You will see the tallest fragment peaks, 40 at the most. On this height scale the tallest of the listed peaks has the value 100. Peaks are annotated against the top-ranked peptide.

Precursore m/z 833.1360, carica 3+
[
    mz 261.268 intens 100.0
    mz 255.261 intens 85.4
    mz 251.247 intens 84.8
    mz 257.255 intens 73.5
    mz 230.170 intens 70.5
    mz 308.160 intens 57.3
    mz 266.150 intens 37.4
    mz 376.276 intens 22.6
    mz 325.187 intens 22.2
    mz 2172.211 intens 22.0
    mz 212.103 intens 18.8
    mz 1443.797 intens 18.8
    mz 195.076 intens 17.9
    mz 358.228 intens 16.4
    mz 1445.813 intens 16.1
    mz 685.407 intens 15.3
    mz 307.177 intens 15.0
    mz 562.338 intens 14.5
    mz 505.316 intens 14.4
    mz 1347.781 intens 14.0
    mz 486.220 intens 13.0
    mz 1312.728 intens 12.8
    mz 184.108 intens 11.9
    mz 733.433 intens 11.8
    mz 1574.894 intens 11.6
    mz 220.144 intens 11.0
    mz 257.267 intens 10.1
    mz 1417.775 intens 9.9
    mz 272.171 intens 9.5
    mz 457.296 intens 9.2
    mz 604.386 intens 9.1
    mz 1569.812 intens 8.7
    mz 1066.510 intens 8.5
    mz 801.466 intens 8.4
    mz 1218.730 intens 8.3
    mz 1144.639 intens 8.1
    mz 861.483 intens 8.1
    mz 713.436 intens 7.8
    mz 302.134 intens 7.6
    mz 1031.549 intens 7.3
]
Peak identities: 376.28 y1 +K(tmt); 505.32 y2 +E; 604.39 y3 +V; 733.43 y4 +E; 861.48 y5 +Q; 1218.73 y6 +K(tmt); 1347.78 y7 +E; 1574.89 y9 +NL; 212.10 b2 +NP; 325.19 b3 +L; 195.08 b2-NH3; 307.18 b3-H2O; 308.16 b3-NH3; 184.11 a2; 302.13 internal TEA; 486.22 internal QEVE; 230.17 cleaved tag
Possible peptides:
- NPLPSTEAINLEK(tmt)QEVEK(tmt) (0.99)
Molecular formula: C104[13C]8H187N25[15N]2O36 | Theoretical neutral mass: 2496.3841 Da | Error: +0.8 ppm | Matched intensity: 36% | Backbone bonds with an ion: 10 of 17 | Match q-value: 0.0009 | Residues the ladder does not order: N1-P2, P4-I9, N10-L11

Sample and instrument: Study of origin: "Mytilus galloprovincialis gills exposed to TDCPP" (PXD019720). Material from Mytilus galloprovincialis was analysed. Sample details: run type: fraction series; material: gills; mixed conditions: control, solvent control (acetone) and TDCPP 10 µg/L at 7 and 28 days; extract: high pH reversed-phase peptide fraction; fraction: fraction 4. Proteolysis: trypsin. The mass spectrometer was LTQ Orbitrap Elite.